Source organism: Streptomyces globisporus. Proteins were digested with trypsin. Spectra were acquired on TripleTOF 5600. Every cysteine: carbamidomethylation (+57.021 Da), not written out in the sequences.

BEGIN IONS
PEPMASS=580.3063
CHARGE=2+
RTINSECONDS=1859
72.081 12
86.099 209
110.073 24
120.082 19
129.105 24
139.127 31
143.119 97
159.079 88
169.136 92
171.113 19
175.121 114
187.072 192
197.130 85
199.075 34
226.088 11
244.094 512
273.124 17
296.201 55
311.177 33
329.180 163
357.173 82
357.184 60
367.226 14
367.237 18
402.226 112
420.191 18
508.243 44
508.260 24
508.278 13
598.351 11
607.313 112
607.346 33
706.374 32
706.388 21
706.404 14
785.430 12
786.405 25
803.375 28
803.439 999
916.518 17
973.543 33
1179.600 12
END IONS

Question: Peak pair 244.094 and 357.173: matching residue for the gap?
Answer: The residue matching the gap of 113.079 is leucine or isoleucine (L/I), residue mass 113.084.

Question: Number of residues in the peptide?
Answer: The peptide has 11 residues.

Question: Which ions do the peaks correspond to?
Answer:
175.121 y1
508.243 y4
607.313 y5
706.388 y6
803.439 y7
402.226 y7++
916.518 y8
973.543 y9
187.072 b2
244.094 b3
357.173 b4
273.124 y2-NH3
420.191 y3-NH3
785.430 y7-H2O
786.405 y7-NH3
159.079 a2
329.180 a4
143.119 GI-CO internal
171.113 GI internal
197.130 PV internal
72.081 imm(V)
86.099 imm(L/I)
120.082 imm(F)

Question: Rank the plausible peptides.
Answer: DAGIPVVAFDR - 0.99

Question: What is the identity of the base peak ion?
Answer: m/z 803.439 is identified as y7, representing the last 7 residues (PVVAFDR), charge 1+.

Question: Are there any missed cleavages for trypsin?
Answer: It has none.